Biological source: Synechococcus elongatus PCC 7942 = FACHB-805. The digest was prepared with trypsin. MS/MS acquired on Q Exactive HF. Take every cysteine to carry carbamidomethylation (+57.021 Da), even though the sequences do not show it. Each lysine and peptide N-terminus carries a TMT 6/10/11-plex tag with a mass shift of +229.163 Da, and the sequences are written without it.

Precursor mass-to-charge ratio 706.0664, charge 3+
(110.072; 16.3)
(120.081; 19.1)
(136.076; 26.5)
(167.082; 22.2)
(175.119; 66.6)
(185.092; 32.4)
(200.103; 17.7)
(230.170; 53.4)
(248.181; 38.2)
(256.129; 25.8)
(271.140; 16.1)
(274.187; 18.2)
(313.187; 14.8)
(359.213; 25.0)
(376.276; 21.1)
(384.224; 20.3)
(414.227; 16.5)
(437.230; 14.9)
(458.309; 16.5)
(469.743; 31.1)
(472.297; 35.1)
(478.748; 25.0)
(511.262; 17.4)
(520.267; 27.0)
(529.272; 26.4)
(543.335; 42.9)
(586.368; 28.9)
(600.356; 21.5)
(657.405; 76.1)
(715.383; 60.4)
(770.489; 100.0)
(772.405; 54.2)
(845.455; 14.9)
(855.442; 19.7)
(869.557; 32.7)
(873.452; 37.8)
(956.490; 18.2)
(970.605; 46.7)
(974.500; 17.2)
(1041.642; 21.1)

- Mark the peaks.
  y1 +R	175.119
y2 +V	274.187
y4 +AI	458.309
y5 +Q	586.368
y6 +A	657.405
y7 +L	770.489
y8 +V	869.557
y9 +T	970.605
y10 +A	1041.642
b1 +E	359.213
b2 +I	472.297
b3 +A	543.335
b4 +G	600.356
b5 +D	715.383
b6 +G	772.405
b7 +T	873.452
b8 +T	974.500
b7-H2O	855.442
b8-H2O	956.490
a7	845.455
int(AQ)	200.103
int(AQA)	271.140
int(LAQ)	313.187
int(LAQA)	384.224
tag ion	230.170

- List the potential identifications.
  EIAGDGTTTATVLAQAIVR
How sure: 99%

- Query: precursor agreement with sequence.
  The deviation from the calculated m/z of 706.0652 is +1.7 ppm.

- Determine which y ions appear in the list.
  y1, y2, y4, y5, y6, y7, y8, y9 and y10.

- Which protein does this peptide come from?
  Chaperonin GroEL 2 (groEL2, Q5N3T6, Synechococcus sp.), residues 82 to 100.